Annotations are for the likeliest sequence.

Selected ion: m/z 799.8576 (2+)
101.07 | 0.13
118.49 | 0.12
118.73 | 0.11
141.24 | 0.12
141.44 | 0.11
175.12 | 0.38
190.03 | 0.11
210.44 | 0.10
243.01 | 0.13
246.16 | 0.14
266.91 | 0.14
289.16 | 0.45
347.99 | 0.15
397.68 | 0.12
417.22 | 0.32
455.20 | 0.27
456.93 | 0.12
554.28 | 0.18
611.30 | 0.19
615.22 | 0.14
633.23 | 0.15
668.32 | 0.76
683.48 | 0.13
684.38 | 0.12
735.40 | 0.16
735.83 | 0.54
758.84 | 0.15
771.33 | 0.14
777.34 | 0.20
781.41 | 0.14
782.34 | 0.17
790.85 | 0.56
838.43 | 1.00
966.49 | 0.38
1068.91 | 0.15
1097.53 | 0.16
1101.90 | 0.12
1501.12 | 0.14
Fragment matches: y(1)+ +R = 175.12; y(3)+ +GG = 289.16; y(4)+ +Q = 417.22; y(5)+ +H = 554.28; y(6)+ +G = 611.30; y(7)+ +G = 668.32; y(8)+ +L = 781.41; y(9)+ +G = 838.43; y(10)+ +Q = 966.49; y(11)+ +M = 1097.53; y(16)++ = 735.83; b(8)+ = 633.23; b(8)-H2O+ = 615.22; a(2)+ = 101.07; p-H2O++ = 790.85
Top candidate: GAGGGSDMQGLGGHQGGR - almost certain, 99%
Formula: C61H99N25O24S | Share of listed intensity explained: 63% | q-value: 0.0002 | From protein: SS18 N-terminal domain-containing protein (AXG93_4118s1100, A0A176W0V8) | Observed mass: 1597.701 Da

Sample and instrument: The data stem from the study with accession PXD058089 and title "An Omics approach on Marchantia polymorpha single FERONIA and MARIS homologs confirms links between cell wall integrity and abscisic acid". Origin (species): Marchantia polymorpha. Recorded for this sample: run type: fraction series; material: thallus with rhizoids; pooled conditions: Tak-1, Tak-2, Mpfer-1, Mpmri-1; extract: strong cation exchange fractionation; fraction: SCX fraction 7. The proteins underwent trypsin digestion. Fragmentation by HCD; spectra measured on Q Exactive Plus.